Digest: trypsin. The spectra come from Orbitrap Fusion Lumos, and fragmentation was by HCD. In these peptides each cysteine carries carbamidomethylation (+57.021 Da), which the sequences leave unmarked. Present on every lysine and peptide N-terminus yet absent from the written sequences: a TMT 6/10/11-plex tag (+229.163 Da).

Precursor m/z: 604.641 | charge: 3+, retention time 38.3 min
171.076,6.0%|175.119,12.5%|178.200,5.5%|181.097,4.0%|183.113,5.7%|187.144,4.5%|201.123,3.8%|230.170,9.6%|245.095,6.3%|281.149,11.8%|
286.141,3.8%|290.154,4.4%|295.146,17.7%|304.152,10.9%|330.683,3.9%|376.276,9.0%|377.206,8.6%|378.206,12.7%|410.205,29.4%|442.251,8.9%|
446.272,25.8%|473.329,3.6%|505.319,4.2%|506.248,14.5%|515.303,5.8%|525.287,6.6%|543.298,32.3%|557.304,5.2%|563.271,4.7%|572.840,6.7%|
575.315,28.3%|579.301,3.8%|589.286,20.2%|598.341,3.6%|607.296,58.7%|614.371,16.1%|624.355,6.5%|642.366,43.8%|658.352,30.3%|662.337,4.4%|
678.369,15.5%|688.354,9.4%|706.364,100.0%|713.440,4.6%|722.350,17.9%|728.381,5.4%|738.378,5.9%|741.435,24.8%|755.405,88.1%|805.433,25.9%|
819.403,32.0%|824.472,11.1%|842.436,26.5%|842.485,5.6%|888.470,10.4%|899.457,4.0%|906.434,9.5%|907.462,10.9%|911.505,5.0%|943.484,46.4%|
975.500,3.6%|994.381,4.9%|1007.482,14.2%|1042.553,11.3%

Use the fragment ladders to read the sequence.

Precursor m/z = 604.641, charge = 3+, neutral mass = 1810.901 Da.

y series, C-terminal residue first, counted from water plus a proton (19.018):
y1 175.119: +156.101 = R
y? 446.272: +271.153 = a stretch that the mass alone does not identify
y? 575.315: +129.043 = E
y? 722.350: +147.035 = M(+15.99)
y? 819.403: +97.053 = P
y? 906.434: +87.031 = S
y? 1007.482: +101.048 = T
Taking the last y ion from MH+ leaves 804.43 = a stretch that the mass alone does not identify

b fragments, read from the N-terminus, starting with one proton (1.007):
b1 377.206: +376.199 = M(+15.99) with the terminal +229.16
b2 506.248: +129.042 = E
b3 607.296: +101.048 = T
b4 706.364: +99.068 = V
b5 805.433: +99.069 = V

Partial sequence: M(ox)ETVVTSPM(ox)E(271.153 Da)R.

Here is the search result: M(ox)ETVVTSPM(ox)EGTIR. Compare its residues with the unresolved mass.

271.153: GTI, 271.153 by calculation
Calculated mass 1810.901 Da; observed 1810.901 Da.

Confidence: 99%
Ion assignments:
175.119 → y(1)
183.113 → internal TV-H2O
201.123 → internal TV
230.170 → cleaved tag
245.095 → internal PM(ox)
286.141 → internal TSP
377.206 → b(1)
378.206 → y(7)-CH4SO^2+
410.205 → y(7)^2+
442.251 → b(2)-CH4SO
446.272 → y(4)
506.248 → b(2)
543.298 → b(3)-CH4SO
557.304 → y(5)-H2O
575.315 → y(5)
579.301 → a(3)
589.286 → b(3)-H2O
607.296 → b(3)
642.366 → b(4)-CH4SO
658.352 → y(6)-CH4SO
678.369 → a(4)
688.354 → b(4)-H2O
706.364 → b(4)
722.350 → y(6)
741.435 → b(5)-CH4SO
755.405 → y(7)-CH4SO
805.433 → b(5)
819.403 → y(7)
842.436 → y(8)-CH4SO
842.485 → b(6)-CH4SO
888.470 → b(6)-H2O
906.434 → y(8)
943.484 → y(9)-CH4SO
975.500 → b(7)-H2O
1007.482 → y(9)
1042.553 → y(10)-CH4SO